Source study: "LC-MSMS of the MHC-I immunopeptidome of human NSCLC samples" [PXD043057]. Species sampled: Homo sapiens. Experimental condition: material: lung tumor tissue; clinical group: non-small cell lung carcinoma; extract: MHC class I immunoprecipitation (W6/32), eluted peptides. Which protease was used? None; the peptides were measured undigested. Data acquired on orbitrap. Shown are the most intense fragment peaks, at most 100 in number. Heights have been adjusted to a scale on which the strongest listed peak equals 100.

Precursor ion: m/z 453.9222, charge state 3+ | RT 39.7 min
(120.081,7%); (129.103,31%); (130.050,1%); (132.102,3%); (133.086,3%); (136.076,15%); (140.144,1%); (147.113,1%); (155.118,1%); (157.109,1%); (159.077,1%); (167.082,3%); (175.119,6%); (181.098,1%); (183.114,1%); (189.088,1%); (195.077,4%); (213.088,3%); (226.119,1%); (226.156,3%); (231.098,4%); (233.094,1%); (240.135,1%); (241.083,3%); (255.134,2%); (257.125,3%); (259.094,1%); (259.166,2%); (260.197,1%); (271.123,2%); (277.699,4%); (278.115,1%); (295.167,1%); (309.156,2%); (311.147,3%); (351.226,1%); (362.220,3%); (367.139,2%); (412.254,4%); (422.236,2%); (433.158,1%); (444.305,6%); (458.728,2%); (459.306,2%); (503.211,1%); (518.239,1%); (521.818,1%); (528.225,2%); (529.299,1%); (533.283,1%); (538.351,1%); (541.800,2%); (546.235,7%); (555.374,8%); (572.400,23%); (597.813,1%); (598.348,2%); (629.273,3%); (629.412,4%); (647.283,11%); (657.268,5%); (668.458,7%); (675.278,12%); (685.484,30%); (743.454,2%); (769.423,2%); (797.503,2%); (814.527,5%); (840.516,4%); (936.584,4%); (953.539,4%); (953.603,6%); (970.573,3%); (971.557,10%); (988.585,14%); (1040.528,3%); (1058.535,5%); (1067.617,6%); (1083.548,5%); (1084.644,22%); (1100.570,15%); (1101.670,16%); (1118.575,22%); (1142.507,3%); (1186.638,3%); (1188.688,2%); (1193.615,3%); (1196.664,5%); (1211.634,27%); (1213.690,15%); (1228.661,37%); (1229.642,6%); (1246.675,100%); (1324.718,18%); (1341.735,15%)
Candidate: EEMREIRRKL (prob. 0.50); or EEMRELRRKI (prob. 0.50)
I/L variants: identical fragment masses.
Observed mass: 1358.745 Da
Peak labels under the best match: 1228.661 is b(9) | 685.484 is y(5) | 1211.634 is b(9)-NH3 | 572.400 is y(4) | 1084.644 is y(8)-NH3 | 1101.670 is y(8) | 1213.690 is y(9)-NH3 | 1100.570 is b(8) | 675.278 is b(5) | 647.283 is a(5) | 555.374 is y(4)-NH3 | 546.235 is b(4) | 668.458 is y(5)-NH3 | 953.603 is y(7)-NH3 | 814.527 is y(6) | 657.268 is b(5)-H2O | 1083.548 is b(8)-NH3 | 231.098 is a(2) | 132.102 is y(1) | 241.083 is b(2)-H2O | 528.225 is b(4)-H2O | 797.503 is y(6)-NH3 | 260.197 is y(2) | 259.094 is b(2) | 518.239 is a(4)